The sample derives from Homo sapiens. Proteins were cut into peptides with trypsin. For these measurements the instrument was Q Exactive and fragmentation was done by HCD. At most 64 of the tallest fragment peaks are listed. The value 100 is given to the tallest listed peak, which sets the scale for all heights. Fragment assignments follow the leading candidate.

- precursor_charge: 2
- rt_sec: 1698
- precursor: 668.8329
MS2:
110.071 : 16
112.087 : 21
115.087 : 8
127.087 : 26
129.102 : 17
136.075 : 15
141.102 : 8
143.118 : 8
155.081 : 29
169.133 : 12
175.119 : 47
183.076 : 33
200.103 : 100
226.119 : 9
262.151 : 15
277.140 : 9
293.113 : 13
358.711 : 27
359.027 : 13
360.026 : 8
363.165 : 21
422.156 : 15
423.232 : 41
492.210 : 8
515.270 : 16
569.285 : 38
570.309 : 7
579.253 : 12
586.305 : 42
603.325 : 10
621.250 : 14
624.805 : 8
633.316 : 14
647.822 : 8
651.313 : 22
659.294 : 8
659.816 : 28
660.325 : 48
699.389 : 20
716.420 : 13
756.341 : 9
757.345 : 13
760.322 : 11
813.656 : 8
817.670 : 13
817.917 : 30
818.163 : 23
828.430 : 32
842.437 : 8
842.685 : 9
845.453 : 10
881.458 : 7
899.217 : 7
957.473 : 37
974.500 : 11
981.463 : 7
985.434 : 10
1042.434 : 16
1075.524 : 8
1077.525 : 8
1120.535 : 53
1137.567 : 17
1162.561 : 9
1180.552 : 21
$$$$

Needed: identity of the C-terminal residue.
Arginine, R.

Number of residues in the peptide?
11 residues long.

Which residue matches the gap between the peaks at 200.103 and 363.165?
The observed gap, 163.062, agrees with the residue mass of tyrosine (Y), 163.063.

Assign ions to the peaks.
200.10 b2
1120.54 y9-NH3
660.33 precursor-NH3 2+
175.12 y1
586.31 y5-NH3
423.23 y7 2+
569.29 y9 2+
957.47 y8-NH3
183.08 b2-NH3
828.43 y7-NH3
358.71 y6 2+
363.17 b3
112.09 R-NH3 immonium
699.39 y6-NH3
1137.57 y9
515.27 y4-NH3
136.08 Y immonium
262.15 y2
422.16 int. YEE
633.32 y10 2+
621.25 b5
716.42 y6
293.11 int. YE
974.50 y8
845.45 y7
624.81 y10-NH3 2+
492.21 b4
1075.52 b9

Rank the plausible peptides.
AQYEEIANRSR (very high)

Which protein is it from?
Keratin, type II cytoskeletal 5 (KRT5, P13647), residues 344 to 354.

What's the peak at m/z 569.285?
m/z 569.285 is labelled y9 2+, which refers to the last 9 residues (YEEIANRSR), charge 2+.

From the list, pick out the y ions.
y1, y2, y6, y7, y8, y9 and y10.